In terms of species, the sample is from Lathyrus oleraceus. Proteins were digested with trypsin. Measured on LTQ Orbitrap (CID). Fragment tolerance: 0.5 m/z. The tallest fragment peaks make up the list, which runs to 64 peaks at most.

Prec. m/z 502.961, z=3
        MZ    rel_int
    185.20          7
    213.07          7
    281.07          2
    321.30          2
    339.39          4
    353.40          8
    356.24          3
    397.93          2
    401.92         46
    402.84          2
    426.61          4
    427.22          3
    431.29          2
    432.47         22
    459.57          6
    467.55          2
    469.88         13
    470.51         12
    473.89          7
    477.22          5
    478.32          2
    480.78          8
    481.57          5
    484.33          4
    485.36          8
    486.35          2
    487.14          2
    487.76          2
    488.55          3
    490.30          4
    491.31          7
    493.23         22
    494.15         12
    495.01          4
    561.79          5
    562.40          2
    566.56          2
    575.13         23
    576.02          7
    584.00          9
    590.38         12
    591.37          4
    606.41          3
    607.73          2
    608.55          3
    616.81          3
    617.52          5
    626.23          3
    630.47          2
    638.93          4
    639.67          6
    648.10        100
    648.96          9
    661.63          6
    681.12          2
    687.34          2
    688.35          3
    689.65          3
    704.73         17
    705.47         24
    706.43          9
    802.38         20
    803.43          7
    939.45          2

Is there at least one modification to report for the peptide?
The answer is no.

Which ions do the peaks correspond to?
- y3 +SSK, 321.30
- y5 +GV, 477.22
- y6 +I, 590.38
- y9 +HPD, 939.45
- y9++, 470.51
- y11++ +QV, 584.00
- y12++ +K, 648.10
- y12+++, 432.47
- y13++ +L, 704.73
- b2 +VL, 213.07
- a2, 185.20
- y8++ or b7++, 401.92
- y11-H2O++ or y11-NH3++, 575.13
- b6 or y7, 705.47
- y8 or b7, 802.38
- y5 iso1, 478.32
- y6 iso1, 591.37

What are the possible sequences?
1) VLKQVHPDIGVSSK (99%)

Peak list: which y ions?
y3, y5, y6, y9, y11, y12 and y13.

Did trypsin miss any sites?
The sequence shows 1: after K3.

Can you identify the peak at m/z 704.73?
Assignment for m/z 704.73: y13++, i.e. the last 13 residues (LKQVHPDIGVSSK), charge 2+.